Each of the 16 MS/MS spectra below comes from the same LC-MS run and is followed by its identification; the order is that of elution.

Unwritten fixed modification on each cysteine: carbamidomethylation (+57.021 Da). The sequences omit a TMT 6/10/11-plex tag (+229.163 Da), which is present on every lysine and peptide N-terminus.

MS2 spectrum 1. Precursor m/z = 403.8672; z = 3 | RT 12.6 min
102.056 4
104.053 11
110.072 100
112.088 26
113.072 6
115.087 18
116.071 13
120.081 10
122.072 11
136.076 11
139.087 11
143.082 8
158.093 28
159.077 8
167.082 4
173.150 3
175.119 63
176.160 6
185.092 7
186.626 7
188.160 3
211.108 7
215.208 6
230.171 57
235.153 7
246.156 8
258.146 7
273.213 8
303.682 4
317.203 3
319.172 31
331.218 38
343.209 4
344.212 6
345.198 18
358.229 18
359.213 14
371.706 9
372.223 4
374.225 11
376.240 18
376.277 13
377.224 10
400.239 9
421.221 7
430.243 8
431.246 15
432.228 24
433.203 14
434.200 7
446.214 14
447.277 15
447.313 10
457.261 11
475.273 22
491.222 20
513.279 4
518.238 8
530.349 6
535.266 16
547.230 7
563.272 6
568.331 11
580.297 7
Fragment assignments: 175.12 [y1] | 319.17 [y3] | 434.20 [y4] | 491.22 [y5] | 433.20 [y8(2+)] | 345.20 [b1] | 432.23 [b2] | 563.27 [b3] | 446.21 [b6(2+)] | 518.24 [b8(2+)] | 158.09 [y1-NH3] | 317.20 [a1] | 104.05 [immonium M] | 112.09 [immonium R-NH3] | 230.17 [tag ion]
Ranked matches: {"DSMRGDSGR": "99%"}
Monoisotopic mass: 1208.5771 Da | Precursor error: +2.2 ppm | Observed mass: 1208.580 Da

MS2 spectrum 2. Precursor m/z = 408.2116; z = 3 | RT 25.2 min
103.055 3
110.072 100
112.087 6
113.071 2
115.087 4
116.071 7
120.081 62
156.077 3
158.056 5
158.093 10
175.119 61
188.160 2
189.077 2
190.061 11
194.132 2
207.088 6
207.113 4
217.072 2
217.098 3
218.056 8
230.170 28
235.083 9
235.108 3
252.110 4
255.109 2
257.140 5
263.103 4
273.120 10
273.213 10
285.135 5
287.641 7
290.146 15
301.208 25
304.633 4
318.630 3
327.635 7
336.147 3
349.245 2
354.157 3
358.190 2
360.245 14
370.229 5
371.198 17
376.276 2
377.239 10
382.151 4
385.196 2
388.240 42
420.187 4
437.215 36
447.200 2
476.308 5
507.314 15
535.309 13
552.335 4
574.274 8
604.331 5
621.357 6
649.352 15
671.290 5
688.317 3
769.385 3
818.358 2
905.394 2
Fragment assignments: 175.12 [y1] | 290.15 [y2] | 437.22 [y3] | 574.27 [y4] | 287.64 [y4(2+)] | 688.32 [y5] | 301.21 [b1] | 388.24 [b2] | 535.31 [b3] | 649.35 [b4] | 158.09 [y1-NH3] | 273.12 [y2-NH3] | 420.19 [y3-NH3] | 671.29 [y5-NH3] | 336.15 [y5-NH3(2+)] | 818.36 [y6-NH3] | 905.39 [y7-NH3] | 370.23 [b2-H2O] | 769.39 [b5-NH3] | 385.20 [b5-NH3(2+)] | 273.21 [a1] | 360.25 [a2] | 507.31 [a3] | 621.36 [a4] | 207.11 [internal SF-CO] | 217.10 [internal SF-H2O] | 235.11 [internal SF] | 252.11 [internal NH] | 257.14 [internal HF-CO] | 263.10 [internal FD] | 285.14 [internal HF] | 110.07 [immonium H] | 112.09 [immonium R-NH3] | 120.08 [immonium F] | 230.17 [tag ion]
Ranked matches: {"ASFNHFDR": "99%"}
Monoisotopic mass: 1221.6094 Da | Precursor error: +2.9 ppm | Observed mass: 1221.613 Da

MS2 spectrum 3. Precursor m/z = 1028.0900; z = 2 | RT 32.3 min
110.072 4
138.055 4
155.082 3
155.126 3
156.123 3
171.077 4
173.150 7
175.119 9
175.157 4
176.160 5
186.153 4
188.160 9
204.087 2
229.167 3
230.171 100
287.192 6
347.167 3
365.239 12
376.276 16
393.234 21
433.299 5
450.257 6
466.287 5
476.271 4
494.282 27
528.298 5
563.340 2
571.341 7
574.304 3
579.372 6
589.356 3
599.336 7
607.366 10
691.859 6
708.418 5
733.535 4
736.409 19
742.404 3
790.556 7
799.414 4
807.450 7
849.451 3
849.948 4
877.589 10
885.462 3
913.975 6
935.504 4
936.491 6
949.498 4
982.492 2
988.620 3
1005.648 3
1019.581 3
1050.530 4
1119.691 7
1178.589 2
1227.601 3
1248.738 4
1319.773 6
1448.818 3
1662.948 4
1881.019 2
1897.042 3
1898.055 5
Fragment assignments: 376.28 [y1] | 733.54 [y2] | 790.56 [y3] | 877.59 [y4] | 1005.65 [y5] | 1119.69 [y6] | 1248.74 [y7] | 1319.77 [y8] | 1448.82 [y9] | 1662.95 [y11] | 393.23 [b1] | 494.28 [b2] | 607.37 [b3] | 736.41 [b4] | 807.45 [b5] | 936.49 [b6] | 1050.53 [b7] | 1178.59 [b8] | 988.62 [y5-NH3] | 476.27 [b2-H2O] | 589.36 [b3-H2O] | 365.24 [a1] | 466.29 [a2] | 579.37 [a3] | 708.42 [a4] | 1019.58 [precursor-NH3(2+)] | 230.17 [tag ion]
Ranked matches: {"YTIEAENQSGKK": "99%"}
Monoisotopic mass: 2054.1617 Da | Precursor error: +1.8 ppm | Observed mass: 2054.165 Da

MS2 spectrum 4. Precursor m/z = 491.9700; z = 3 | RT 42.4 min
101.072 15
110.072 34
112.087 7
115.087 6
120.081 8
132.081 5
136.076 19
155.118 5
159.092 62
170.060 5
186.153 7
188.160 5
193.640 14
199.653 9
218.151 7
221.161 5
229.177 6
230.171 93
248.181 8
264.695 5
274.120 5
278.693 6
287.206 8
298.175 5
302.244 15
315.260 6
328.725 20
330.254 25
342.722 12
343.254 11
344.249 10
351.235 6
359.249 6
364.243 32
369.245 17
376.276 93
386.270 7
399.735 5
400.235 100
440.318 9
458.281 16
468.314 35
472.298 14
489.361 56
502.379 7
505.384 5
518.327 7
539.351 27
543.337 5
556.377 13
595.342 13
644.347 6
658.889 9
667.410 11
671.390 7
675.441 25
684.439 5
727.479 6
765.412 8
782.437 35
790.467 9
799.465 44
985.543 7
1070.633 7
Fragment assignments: 376.28 [y1] | 489.36 [y2] | 675.44 [y3] | 790.47 [y4] | 386.27 [b1] | 193.64 [b1(2+)] | 556.38 [b3] | 278.69 [b3(2+)] | 684.44 [b4] | 342.72 [b4(2+)] | 799.47 [b5] | 400.24 [b5(2+)] | 985.54 [b6] | 359.25 [y1-NH3] | 468.31 [b2-NH3] | 539.35 [b3-NH3] | 667.41 [b4-NH3] | 782.44 [b5-NH3] | 101.07 [immonium Q] | 112.09 [immonium R-NH3] | 159.09 [immonium W] | 230.17 [tag ion]
Ranked matches: {"RVAQDWLK": "99%"}
Monoisotopic mass: 1472.8869 Da | Precursor error: +0.8 ppm | Observed mass: 1472.888 Da

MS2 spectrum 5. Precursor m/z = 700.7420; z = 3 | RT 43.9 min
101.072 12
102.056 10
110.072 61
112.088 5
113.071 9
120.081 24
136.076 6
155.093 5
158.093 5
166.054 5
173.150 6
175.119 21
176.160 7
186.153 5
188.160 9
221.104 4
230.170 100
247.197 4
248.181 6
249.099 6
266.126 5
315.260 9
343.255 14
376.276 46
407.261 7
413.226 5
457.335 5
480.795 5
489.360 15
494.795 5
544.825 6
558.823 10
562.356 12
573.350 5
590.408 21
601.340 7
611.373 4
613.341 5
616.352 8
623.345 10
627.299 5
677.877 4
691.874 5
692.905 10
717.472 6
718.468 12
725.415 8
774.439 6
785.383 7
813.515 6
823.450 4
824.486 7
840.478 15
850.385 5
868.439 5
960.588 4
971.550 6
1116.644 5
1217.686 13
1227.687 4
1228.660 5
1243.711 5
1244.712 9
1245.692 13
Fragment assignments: 376.28 [y1] | 489.36 [y2] | 590.41 [y3] | 718.47 [y4] | 343.26 [b1] | 494.80 [b6(2+)] | 1116.64 [b7] | 558.82 [b7(2+)] | 1245.69 [b8] | 623.35 [b8(2+)] | 691.87 [b9(2+)] | 611.37 [b3-NH3] | 725.42 [b4-NH3] | 824.49 [b5-NH3] | 971.55 [b6-NH3] | 1228.66 [b8-NH3] | 315.26 [a1] | 1217.69 [a8] | 266.13 [internal HQ] | 101.07 [immonium Q] | 102.06 [immonium E] | 110.07 [immonium H] | 112.09 [immonium R-NH3] | 120.08 [immonium F] | 230.17 [tag ion]
Ranked matches: {"LRENVFQEHQTLK": "99%"}
Monoisotopic mass: 2099.1893 Da | Precursor error: +7.1 ppm | Observed mass: 2099.204 Da

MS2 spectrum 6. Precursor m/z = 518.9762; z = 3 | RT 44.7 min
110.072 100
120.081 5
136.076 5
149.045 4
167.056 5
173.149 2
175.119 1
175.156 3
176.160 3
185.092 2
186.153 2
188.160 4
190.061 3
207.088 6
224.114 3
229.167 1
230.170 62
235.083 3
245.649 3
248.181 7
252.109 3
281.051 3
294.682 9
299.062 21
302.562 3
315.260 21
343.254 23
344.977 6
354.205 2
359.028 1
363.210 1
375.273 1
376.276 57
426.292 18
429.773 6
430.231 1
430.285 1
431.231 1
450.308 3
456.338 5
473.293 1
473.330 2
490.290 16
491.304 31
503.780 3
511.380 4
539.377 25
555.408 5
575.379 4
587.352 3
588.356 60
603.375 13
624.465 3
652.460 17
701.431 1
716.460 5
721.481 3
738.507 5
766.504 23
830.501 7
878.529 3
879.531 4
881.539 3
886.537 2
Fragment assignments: 376.28 [y1] | 491.30 [y2] | 588.36 [y3] | 294.68 [y3(2+)] | 363.21 [y4(2+)] | 343.25 [b1] | 490.29 [b2] | 603.38 [b3] | 716.46 [b4] | 830.50 [b5] | 473.29 [y2-H2O] | 354.21 [y4-H2O(2+)] | 426.29 [b2-CH4SO] | 539.38 [b3-CH4SO] | 652.46 [b4-CH4SO] | 766.50 [b5-CH4SO] | 315.26 [a1] | 575.38 [a3] | 224.11 [internal NH-CO] | 252.11 [internal NH] | 110.07 [immonium H] | 230.17 [tag ion]
Ranked matches: {"IM(ox)LLNHPDK": "90%", "IM(ox)ILNHPDK": "10%"}
Monoisotopic mass: 1553.9005 Da | Precursor error: +4.0 ppm | Observed mass: 1553.907 Da

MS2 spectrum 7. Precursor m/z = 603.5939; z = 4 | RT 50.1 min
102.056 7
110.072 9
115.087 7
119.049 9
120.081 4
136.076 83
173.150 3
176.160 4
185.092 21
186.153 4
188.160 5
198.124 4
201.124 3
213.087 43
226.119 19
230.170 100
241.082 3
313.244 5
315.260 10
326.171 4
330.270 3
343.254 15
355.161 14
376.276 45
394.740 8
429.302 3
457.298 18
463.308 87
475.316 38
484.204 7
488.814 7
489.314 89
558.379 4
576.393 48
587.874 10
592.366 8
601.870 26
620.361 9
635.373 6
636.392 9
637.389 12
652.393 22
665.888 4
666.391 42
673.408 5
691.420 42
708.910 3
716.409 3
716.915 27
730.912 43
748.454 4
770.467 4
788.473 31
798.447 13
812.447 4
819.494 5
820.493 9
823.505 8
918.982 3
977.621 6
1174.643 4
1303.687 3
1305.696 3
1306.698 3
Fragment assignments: 376.28 [y1] | 463.31 [y2] | 576.39 [y3] | 691.42 [y4] | 788.47 [y5] | 394.74 [y5(2+)] | 343.25 [b1] | 457.30 [b2] | 620.36 [b3] | 977.62 [b4] | 489.31 [b4(2+)] | 601.87 [b6(2+)] | 666.39 [b7(2+)] | 730.91 [b8(2+)] | 812.45 [b9(2+)] | 558.38 [y3-H2O] | 673.41 [y4-H2O] | 770.47 [y5-H2O] | 315.26 [a1] | 429.30 [a2] | 592.37 [a3] | 185.09 [internal PD-CO] | 198.12 [internal PQ-CO] | 201.12 [internal LS] | 213.09 [internal PD] | 226.12 [internal PQ] | 326.17 [internal PDL] | 355.16 [internal PQE] | 484.20 [internal PQEE] | 635.37 [internal NYK] | 102.06 [immonium E] | 136.08 [immonium Y] | 230.17 [tag ion]
Ranked matches: {"LNYKPQEEYPDLSK": "99%"}
Monoisotopic mass: 2410.3353 Da | Precursor error: +4.7 ppm | Observed mass: 2410.346 Da

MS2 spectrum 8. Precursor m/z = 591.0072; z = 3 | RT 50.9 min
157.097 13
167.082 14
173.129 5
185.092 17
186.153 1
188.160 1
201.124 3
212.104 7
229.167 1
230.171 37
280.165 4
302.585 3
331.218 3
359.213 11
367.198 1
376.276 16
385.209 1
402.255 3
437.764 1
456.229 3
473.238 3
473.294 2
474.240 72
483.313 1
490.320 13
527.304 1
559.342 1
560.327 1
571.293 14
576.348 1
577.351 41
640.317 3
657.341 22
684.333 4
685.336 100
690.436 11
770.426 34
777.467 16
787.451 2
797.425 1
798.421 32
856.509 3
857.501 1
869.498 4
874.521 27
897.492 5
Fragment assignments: 376.28 [y1] | 490.32 [y2] | 577.35 [y3] | 690.44 [y4] | 777.47 [y5] | 874.52 [y6] | 437.76 [y6(2+)] | 359.21 [b1] | 474.24 [b2] | 571.29 [b3] | 685.34 [b4] | 798.42 [b5] | 897.49 [b6] | 473.29 [y2-NH3] | 559.34 [y3-H2O] | 560.33 [y3-NH3] | 856.51 [y6-H2O] | 857.50 [y6-NH3] | 456.23 [b2-H2O] | 331.22 [a1] | 657.34 [a4] | 770.43 [a5] | 869.50 [a6] | 157.10 [internal PS-CO] | 167.08 [internal PS-H2O] | 173.13 [internal SI-CO] | 185.09 [internal PS] | 201.12 [internal SI] | 212.10 [internal PN] | 385.21 [internal PSIS] | 230.17 [tag ion]
Ranked matches: {"EDPNLVPSISNK": "99%"}
Monoisotopic mass: 1769.9929 Da | Precursor error: +3.9 ppm | Observed mass: 1770.000 Da

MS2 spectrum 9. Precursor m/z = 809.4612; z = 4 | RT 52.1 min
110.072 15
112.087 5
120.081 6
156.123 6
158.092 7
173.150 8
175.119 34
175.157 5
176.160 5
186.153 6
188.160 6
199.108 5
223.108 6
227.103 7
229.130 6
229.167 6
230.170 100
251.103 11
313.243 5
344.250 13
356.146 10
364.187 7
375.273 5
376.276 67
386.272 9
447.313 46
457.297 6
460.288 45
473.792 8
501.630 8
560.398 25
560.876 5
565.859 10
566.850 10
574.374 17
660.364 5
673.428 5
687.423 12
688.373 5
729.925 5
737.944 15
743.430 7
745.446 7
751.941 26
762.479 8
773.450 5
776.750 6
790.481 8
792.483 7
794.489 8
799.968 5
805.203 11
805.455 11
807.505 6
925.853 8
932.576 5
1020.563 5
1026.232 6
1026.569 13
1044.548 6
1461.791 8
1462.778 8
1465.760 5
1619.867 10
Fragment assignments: 175.12 [y1] | 460.29 [y4] | 932.58 [y6] | 566.85 [y8(2+)] | 1619.87 [y12] | 1044.55 [y16(2+)] | 386.27 [b1] | 790.48 [b5] | 574.37 [b6(2+)] | 687.42 [b8(2+)] | 751.94 [b9(2+)] | 501.63 [b9(3+)] | 925.85 [b18(3+)] | 158.09 [y1-NH3] | 229.13 [y2-NH3] | 660.36 [b4-NH3] | 773.45 [b5-NH3] | 565.86 [b6-NH3(2+)] | 743.43 [b9-NH3(2+)] | 799.97 [b10-NH3(2+)] | 762.48 [a5] | 805.20 [precursor-NH3(4+)] | 356.15 [internal PEE] | 112.09 [immonium R-NH3] | 230.17 [tag ion] | 805.46 [precursor-NH3(4+) isotope]
Ranked matches: {"RYAGLKPEELPTCESLKDTIAR": "90%"}
Monoisotopic mass: 3233.8051 Da | Precursor error: +3.3 ppm | Observed mass: 3233.816 Da

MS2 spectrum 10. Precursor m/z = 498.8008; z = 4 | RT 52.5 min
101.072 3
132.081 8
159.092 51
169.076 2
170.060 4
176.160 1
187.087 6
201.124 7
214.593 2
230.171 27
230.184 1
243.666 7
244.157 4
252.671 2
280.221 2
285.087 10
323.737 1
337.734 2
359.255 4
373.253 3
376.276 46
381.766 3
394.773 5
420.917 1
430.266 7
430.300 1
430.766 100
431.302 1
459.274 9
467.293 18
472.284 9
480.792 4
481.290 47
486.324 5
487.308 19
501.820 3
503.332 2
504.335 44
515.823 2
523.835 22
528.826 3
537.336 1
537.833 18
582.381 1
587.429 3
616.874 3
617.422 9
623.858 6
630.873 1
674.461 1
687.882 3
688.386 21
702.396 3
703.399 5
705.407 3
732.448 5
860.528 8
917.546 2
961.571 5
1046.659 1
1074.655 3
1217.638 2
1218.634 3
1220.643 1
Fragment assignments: 376.28 [y1] | 504.34 [y2] | 252.67 [y2(2+)] | 617.42 [y3] | 732.45 [y4] | 587.43 [b1] | 674.46 [b2] | 337.73 [b2(2+)] | 373.25 [b3(2+)] | 860.53 [b4] | 430.77 [b4(2+)] | 961.57 [b5] | 481.29 [b5(2+)] | 1074.66 [b6] | 537.83 [b6(2+)] | 630.87 [b7(2+)] | 688.39 [b8(2+)] | 486.32 [y2-H2O] | 487.31 [y2-NH3] | 244.16 [y2-NH3(2+)] | 472.28 [b5-H2O(2+)] | 528.83 [b6-H2O(2+)] | 1046.66 [a6] | 101.07 [immonium Q] | 159.09 [immonium W] | 230.17 [tag ion]
Ranked matches: {"KSADTLWDIQK": "99%"}
Monoisotopic mass: 1991.1660 Da | Precursor error: +4.1 ppm | Observed mass: 1991.174 Da

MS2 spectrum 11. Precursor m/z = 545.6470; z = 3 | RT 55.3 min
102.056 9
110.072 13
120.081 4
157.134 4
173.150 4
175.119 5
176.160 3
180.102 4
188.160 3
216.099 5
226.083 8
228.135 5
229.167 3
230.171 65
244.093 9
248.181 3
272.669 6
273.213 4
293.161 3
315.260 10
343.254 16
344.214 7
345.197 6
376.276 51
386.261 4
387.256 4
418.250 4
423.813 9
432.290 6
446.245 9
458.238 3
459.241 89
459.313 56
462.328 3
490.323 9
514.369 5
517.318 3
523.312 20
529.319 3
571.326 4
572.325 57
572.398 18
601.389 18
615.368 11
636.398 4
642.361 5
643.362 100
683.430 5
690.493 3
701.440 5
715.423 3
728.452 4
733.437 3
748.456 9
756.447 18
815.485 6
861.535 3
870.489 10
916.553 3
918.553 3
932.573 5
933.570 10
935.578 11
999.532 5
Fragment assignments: 376.28 [y1] | 523.31 [y2] | 636.40 [y3] | 344.21 [b1] | 459.24 [b2] | 572.33 [b3] | 643.36 [b4] | 756.45 [b5] | 870.49 [b6] | 999.53 [b7] | 459.31 [y2-CH4SO] | 572.40 [y3-CH4SO] | 701.44 [y4-CH4SO] | 815.49 [y5-CH4SO] | 615.37 [a4] | 728.45 [a5] | 216.10 [internal NE-CO] | 226.08 [internal NE-H2O] | 228.14 [internal IN] | 244.09 [internal NE] | 102.06 [immonium E] | 230.17 [tag ion]
Ranked matches: {"NDIAINELM(ox)K": "99%"}
Monoisotopic mass: 1633.9115 Da | Precursor error: +4.7 ppm | Observed mass: 1633.919 Da

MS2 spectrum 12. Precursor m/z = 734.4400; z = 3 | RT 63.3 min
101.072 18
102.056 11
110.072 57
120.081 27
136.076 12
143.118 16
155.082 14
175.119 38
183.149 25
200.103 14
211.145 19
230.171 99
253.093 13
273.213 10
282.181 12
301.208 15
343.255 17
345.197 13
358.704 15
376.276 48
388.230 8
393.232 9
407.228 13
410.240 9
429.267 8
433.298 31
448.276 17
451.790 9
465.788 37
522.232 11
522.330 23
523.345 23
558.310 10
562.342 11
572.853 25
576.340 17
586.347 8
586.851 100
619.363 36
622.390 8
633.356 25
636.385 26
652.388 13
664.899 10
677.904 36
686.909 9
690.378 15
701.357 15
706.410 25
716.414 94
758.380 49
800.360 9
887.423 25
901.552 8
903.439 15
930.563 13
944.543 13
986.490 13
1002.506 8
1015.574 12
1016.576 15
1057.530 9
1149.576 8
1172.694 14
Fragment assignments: 376.28 [y1] | 433.30 [y2] | 562.34 [y3] | 619.36 [y4] | 716.41 [y5] | 345.20 [b1] | 930.56 [b4] | 465.79 [b4(2+)] | 522.33 [b5(2+)] | 1172.69 [b6] | 586.85 [b6(2+)] | 636.39 [b7(2+)] | 686.91 [b8(2+)] | 677.90 [b8-H2O(2+)] | 102.06 [immonium E] | 230.17 [tag ion]
Ranked matches: {"DKVELEVTLPGEGK": "99%"}
Monoisotopic mass: 2200.2923 Da | Precursor error: +2.6 ppm | Observed mass: 2200.298 Da

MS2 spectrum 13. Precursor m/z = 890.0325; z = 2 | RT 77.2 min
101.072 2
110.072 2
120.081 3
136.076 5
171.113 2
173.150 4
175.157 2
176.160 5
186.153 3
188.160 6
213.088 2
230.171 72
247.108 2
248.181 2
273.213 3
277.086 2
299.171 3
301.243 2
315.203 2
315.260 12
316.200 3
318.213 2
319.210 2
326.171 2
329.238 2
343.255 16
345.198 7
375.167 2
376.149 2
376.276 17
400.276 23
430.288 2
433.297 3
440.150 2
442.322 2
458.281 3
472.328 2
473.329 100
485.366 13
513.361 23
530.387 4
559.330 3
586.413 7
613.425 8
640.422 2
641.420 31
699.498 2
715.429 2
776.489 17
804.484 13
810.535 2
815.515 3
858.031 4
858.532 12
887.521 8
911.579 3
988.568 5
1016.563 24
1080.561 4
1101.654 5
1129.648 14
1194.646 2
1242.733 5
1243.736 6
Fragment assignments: 376.28 [y1] | 473.33 [y2] | 586.41 [y3] | 699.50 [y4] | 343.26 [b1] | 400.28 [b2] | 513.36 [b3] | 641.42 [b4] | 804.48 [b5] | 1080.56 [b7] | 810.54 [y5-H2O] | 911.58 [y6-CH4SO] | 887.52 [b6-CH4SO] | 1016.56 [b7-CH4SO] | 1129.65 [b8-CH4SO] | 1242.73 [b9-CH4SO] | 315.26 [a1] | 485.37 [a3] | 613.43 [a4] | 776.49 [a5] | 858.03 [precursor-CH4SO(2+)] | 171.11 [internal GL] | 277.09 [internal M(ox)E] | 299.17 [internal GLQ] | 440.15 [internal YM(ox)E] | 101.07 [immonium Q] | 136.08 [immonium Y] | 230.17 [tag ion] | 1243.74 [b9-CH4SO isotope]
Ranked matches: {"LGLQYM(ox)ELIPK": "99%"}
Monoisotopic mass: 1778.0418 Da | Precursor error: +4.9 ppm | Observed mass: 1778.050 Da

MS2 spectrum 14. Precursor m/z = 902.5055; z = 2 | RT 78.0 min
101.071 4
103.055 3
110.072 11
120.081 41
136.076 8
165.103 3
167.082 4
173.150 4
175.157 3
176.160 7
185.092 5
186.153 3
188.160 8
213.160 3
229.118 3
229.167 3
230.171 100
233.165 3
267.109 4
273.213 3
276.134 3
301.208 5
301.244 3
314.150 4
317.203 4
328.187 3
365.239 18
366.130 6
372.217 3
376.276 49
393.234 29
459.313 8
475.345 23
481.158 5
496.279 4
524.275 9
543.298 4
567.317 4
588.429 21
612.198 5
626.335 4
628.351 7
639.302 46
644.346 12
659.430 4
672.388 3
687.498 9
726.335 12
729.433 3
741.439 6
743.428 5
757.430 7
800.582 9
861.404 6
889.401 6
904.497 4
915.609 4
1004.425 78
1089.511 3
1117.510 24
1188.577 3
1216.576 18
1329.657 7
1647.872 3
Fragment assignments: 376.28 [y1] | 475.35 [y2] | 588.43 [y3] | 687.50 [y4] | 800.58 [y5] | 915.61 [y6] | 393.23 [b1] | 524.28 [b2] | 639.30 [b3] | 726.34 [b4] | 889.40 [b5] | 1004.43 [b6] | 1117.51 [b7] | 1216.58 [b8] | 1329.66 [b9] | 365.24 [a1] | 496.28 [a2] | 861.40 [a5] | 1089.51 [a7] | 1188.58 [a8] | 213.16 [internal IV] | 229.12 [internal DI] | 328.19 [internal DIV] | 366.13 [internal DSY] | 481.16 [internal DSYD] | 136.08 [immonium Y] | 230.17 [tag ion]
Ranked matches: {"YMDSYDIVLVK": "99%"}
Monoisotopic mass: 1802.9894 Da | Precursor error: +3.9 ppm | Observed mass: 1802.996 Da

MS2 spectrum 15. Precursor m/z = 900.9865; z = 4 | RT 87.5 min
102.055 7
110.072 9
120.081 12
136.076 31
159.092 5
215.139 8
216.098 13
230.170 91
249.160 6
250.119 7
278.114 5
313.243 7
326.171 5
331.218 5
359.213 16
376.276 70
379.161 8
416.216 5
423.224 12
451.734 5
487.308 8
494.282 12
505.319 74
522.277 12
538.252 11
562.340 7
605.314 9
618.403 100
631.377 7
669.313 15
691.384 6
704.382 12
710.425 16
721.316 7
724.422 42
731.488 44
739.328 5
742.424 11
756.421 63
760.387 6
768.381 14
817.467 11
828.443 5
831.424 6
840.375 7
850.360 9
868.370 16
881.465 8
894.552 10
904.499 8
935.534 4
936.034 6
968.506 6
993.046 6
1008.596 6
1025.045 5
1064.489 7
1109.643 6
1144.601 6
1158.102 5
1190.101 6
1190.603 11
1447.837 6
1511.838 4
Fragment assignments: 376.28 [y1] | 505.32 [y2] | 618.40 [y3] | 731.49 [y4] | 894.55 [y5] | 1008.60 [y6] | 1109.64 [y7] | 359.21 [b1] | 522.28 [b2] | 669.31 [b3] | 768.38 [b4] | 881.47 [b5] | 968.51 [b6] | 1511.84 [b8] | 756.42 [b8(2+)] | 1025.05 [b13(2+)] | 1190.10 [b17(2+)] | 487.31 [y2-H2O] | 605.31 [b3-CH4SO] | 704.38 [b4-CH4SO] | 817.47 [b5-CH4SO] | 904.50 [b6-CH4SO] | 1447.84 [b8-CH4SO] | 331.22 [a1] | 494.28 [a2] | 215.14 [internal IT] | 216.10 [internal TN] | 250.12 [internal NY-CO] | 278.11 [internal NY] | 326.17 [internal PLD] | 379.16 [internal TNY] | 423.22 [internal PPLD] | 538.25 [internal PPLDD] | 631.38 [internal SWK] | 102.06 [immonium E] | 136.08 [immonium Y] | 159.09 [immonium W] | 230.17 [tag ion] | 1190.60 [b17(2+) isotope]
Ranked matches: {"EYM(ox)VISWKPPLDDGGSEITNYIIEK": "99%"}
Monoisotopic mass: 3599.9042 Da | Precursor error: +3.5 ppm | Observed mass: 3599.917 Da
Probably co-isolated: CELQAALEEAEASLEHEEGK, 3+, precursor 901.12. Ions: 562.34 [y3] | 691.38 [y4] | 760.39 [b4] | 828.44 [y5] | 831.42 [b5]

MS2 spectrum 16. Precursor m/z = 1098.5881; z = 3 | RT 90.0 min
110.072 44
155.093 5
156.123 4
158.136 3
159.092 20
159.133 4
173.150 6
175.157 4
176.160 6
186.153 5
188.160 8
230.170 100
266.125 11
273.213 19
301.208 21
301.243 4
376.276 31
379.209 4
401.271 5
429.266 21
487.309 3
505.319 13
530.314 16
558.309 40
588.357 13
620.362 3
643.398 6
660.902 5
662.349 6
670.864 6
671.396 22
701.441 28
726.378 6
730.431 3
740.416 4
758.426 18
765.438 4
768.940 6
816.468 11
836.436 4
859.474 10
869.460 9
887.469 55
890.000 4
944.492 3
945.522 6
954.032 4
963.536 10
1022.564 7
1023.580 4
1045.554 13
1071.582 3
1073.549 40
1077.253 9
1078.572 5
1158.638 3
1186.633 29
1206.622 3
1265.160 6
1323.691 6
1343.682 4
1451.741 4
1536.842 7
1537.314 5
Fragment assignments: 376.28 [y1] | 505.32 [y2] | 765.44 [y4] | 301.21 [b1] | 429.27 [b2] | 558.31 [b3] | 671.40 [b4] | 758.43 [b5] | 887.47 [b6] | 1073.55 [b7] | 1186.63 [b8] | 1323.69 [b9] | 662.35 [b9(2+)] | 1451.74 [b10] | 726.38 [b10(2+)] | 1265.16 [b17(2+)] | 487.31 [y2-H2O] | 588.36 [y3-CH4SO] | 701.44 [y4-CH4SO] | 816.47 [y5-CH4SO] | 963.54 [y6-CH4SO] | 1045.55 [y13-H2O(2+)] | 740.42 [b5-H2O] | 869.46 [b6-H2O] | 273.21 [a1] | 401.27 [a2] | 530.31 [a3] | 643.40 [a4] | 730.43 [a5] | 859.47 [a6] | 1158.64 [a8] | 1077.25 [precursor-CH4SO(3+)] | 266.13 [internal HQ] | 379.21 [internal IHQ] | 620.36 [internal KFD] | 110.07 [immonium H] | 159.09 [immonium W] | 230.17 [tag ion]
Ranked matches: {"AQELSEWIHQLESEKFDLM(ox)EK": "99%"}
Monoisotopic mass: 3292.7258 Da | Precursor error: +5.1 ppm | Observed mass: 3292.742 Da

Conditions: The material is from Mus musculus. Recorded for this sample: material: skeletal muscle. Protein digestion was performed with trypsin. These spectra were measured on Q Exactive HF.